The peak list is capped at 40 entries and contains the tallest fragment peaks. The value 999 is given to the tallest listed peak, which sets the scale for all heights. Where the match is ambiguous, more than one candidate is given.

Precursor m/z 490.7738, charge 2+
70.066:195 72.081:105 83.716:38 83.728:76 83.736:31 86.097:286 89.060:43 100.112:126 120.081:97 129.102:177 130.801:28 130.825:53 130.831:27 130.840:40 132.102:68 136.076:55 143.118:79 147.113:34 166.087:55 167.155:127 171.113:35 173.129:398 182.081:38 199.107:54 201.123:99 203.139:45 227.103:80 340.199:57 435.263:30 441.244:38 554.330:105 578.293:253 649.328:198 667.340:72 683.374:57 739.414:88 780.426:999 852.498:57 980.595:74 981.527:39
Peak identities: y1 132.102, y2 203.139, y3 340.199, y4 441.244, y5 554.330, y6 683.374, y7 780.426, b2 201.123, a2 173.129, internal-PE-CO 199.107, internal-PE 227.103, internal-PELTH 578.293, internal-PELTHA 649.328, imm(P) 70.066, imm(L/I) 86.097
ID: SLPELTHAL (0.99)
Modified residues: none
Theoretical neutral mass: 979.5338 Da
Share of listed intensity explained: 64%
Organism: Homo sapiens
Neutral mass: 979.533 Da

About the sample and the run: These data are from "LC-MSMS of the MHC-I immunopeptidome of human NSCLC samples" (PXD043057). Sample source (organism): Homo sapiens. Sample details: material: lung tumor tissue; clinical group: non-small cell lung carcinoma; extract: MHC class I immunoprecipitation (W6/32), eluted peptides. The workflow contained no protease digestion step. Acquisition instrument: orbitrap.